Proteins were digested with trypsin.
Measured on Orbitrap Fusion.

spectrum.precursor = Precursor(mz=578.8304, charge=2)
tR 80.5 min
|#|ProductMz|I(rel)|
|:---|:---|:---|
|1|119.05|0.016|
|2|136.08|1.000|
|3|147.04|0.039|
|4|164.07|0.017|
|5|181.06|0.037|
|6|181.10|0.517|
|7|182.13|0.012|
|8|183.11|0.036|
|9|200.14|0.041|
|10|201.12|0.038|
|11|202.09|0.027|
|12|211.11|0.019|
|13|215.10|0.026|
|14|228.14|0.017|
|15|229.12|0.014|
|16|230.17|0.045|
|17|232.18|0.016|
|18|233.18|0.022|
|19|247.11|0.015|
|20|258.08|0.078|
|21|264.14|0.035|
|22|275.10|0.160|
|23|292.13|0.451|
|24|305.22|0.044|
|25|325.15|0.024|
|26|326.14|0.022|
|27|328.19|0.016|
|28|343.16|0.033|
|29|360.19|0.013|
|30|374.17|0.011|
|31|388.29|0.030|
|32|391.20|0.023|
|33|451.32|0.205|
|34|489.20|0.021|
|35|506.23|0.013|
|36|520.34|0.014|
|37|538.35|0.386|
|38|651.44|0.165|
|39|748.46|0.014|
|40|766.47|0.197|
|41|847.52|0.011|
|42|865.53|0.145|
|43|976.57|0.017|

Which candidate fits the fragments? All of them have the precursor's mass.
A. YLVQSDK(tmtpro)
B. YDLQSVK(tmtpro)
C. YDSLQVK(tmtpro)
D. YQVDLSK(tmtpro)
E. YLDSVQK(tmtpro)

Choose D, YQVDLSK(tmtpro).

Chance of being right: 0.99
Interpreted peaks: 136.08 imm. Y, 292.13 b2, 538.35 y2, 451.32 y1, 766.47 y4, 651.44 y3, 275.10 b2-NH3, 865.53 y5, 305.22 tag ion, 200.14 int QV-CO, 201.12 int LS, 183.11 int LS-H2O, 264.14 a2, 343.16 int QVD, 215.10 int VD, 391.20 b3, 489.20 b4-NH3, 228.14 int QV, 976.57 y6-NH3, 328.19 int VDL, 748.46 y4-H2O, 520.34 y2-H2O, 229.12 int DL, 506.23 b4, 374.17 b3-NH3, 847.52 y5-H2O